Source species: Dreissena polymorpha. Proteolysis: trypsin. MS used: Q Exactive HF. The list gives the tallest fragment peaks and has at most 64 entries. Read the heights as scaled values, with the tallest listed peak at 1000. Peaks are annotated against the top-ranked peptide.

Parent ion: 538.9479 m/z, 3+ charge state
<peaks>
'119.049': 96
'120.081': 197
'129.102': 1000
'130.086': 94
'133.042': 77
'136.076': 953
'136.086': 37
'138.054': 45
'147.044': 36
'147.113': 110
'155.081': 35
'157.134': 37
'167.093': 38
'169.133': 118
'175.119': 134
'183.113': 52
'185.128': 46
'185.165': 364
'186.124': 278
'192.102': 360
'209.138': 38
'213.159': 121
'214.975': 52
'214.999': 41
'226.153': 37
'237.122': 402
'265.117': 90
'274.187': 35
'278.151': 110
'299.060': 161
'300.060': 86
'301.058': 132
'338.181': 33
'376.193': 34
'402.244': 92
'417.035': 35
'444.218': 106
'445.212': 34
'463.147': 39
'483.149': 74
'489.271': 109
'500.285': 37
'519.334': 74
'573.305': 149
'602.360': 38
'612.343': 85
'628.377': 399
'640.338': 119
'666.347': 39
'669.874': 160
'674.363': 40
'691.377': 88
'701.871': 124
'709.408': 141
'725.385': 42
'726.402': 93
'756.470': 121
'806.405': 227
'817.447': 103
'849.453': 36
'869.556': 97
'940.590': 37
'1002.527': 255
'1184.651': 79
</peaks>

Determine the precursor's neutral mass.
M = (m/z − 1.00728) × 3 = 1613.822 Da.

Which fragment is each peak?
* 147.113 = y1 +K
* 278.151 = y2 +M
* 519.334 = y4 +LK
* 691.377 = y6 +GD
* 806.405 = y7 +N(+0.98)
* 1002.527 = y9 +PV
* 265.117 = b2 +YT
* 129.102 = y1-H2O
* 130.086 = y1-NH3
* 237.122 = a2
* 136.076 = Imm-Y

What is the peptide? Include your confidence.
YTYGKPVN(+0.98)GDLKMK
P(correct): 0.99

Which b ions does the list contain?
b2.